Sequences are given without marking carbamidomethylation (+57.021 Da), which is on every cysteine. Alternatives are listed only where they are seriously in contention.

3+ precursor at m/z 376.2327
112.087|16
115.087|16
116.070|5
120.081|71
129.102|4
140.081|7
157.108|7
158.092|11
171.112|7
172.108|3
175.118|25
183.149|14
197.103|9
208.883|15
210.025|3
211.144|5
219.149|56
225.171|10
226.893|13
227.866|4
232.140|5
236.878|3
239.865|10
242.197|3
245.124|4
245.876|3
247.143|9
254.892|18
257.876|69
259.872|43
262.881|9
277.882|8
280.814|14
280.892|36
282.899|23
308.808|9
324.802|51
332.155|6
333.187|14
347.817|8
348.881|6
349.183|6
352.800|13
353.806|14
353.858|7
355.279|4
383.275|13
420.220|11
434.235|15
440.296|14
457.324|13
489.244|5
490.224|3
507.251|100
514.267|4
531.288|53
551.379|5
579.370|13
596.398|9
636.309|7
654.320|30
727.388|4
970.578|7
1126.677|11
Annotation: 175.12 -> y1 +R; 232.14 -> y2 +G; 333.19 -> y3 +T; 434.24 -> y4 +T; 531.29 -> y5 +P; 970.58 -> y9; 383.28 -> b3 +RLL; 440.30 -> b4 +G; 596.40 -> b5 +R; 157.11 -> y1-H2O; 158.09 -> y1-NH3; 727.39 -> y7-NH3; 579.37 -> b5-NH3; 242.20 -> a2; 355.28 -> a3; 1126.68 -> p; 112.09 -> imm. R-NH3
Best match: RLLGRPTTGR
Probability correct: 99%
Mods: none | Share of listed intensity explained: 22% | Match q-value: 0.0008 | From protein: Phycobiliprotein ApcE (apcE, P28035) | Protein's organism: Synechococcus sp. | Measured neutral mass: 1125.676 Da | Order taken from the database: none

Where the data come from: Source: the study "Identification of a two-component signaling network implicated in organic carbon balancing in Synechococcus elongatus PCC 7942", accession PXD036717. Organism: Synechococcus elongatus PCC 7942 = FACHB-805. APEX2 proximity labeling with biotin phenol and H2O2, streptavidin enrichment, SDS-PAGE, in-gel trypsin digestion; nanoLC C18 with Easy-nLC 1000, Q Exactive, top-15 DDA with HCD. Recorded for this sample: strain: PCC 7942; material: cells; genotype: sucrose export strain (CscB-SPS); extract: streptavidin-enriched biotinylated proteins; comparison: ManS-APEX2 bait versus parent strain without fusion. The protein sample was treated with trypsin for digestion. Acquisition instrument: Q Exactive. Multiply charged fragments may be listed at their singly charged m/z, since the data were charge-deconvoluted.